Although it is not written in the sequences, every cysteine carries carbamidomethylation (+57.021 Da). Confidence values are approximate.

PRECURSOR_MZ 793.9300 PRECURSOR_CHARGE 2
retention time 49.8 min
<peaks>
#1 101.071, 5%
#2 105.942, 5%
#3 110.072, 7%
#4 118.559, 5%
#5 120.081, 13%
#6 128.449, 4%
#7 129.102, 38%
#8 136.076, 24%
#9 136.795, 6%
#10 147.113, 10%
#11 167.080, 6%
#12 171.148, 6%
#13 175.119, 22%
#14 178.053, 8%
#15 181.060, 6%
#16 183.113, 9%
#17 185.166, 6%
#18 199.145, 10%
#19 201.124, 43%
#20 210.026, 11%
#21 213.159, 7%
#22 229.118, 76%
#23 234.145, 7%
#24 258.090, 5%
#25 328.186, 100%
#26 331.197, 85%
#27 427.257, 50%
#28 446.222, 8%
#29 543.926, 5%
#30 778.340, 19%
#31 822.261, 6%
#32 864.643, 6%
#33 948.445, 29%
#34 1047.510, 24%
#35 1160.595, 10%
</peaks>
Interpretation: DIVVIVGISNMDPSK
How sure: confident
Alternative assignments: nothing close
Formula: C69H119N17O23S
Monoisotopic mass: 1585.8385 Da
Explained intensity: 77%
Source protein: Inactive serine protease 54 (PRSS54, Q6PEW0)
Observed mass: 1585.845 Da
Stretches of unproven order: D1-I2, G7-I8, S9-M11
Labelled peaks:
328.186 → b3+
331.197 → y3+
229.118 → b2+
427.257 → b4+
201.124 → a2+
129.102 → y1-H2O+
948.445 → y9+
1047.510 → y10+
778.340 → y7+
147.113 → y1+
1160.595 → y11+
199.145 → int. VV
446.222 → y4+
234.145 → y2+
213.159 → int. IV
171.148 → int. VV-CO
185.166 → int. IV-CO

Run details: The sample was prepared from Homo sapiens. Recorded for this sample: material: ejaculated spermatozoa. For digestion, trypsin was used. For these spectra the fragmentation method was HCD.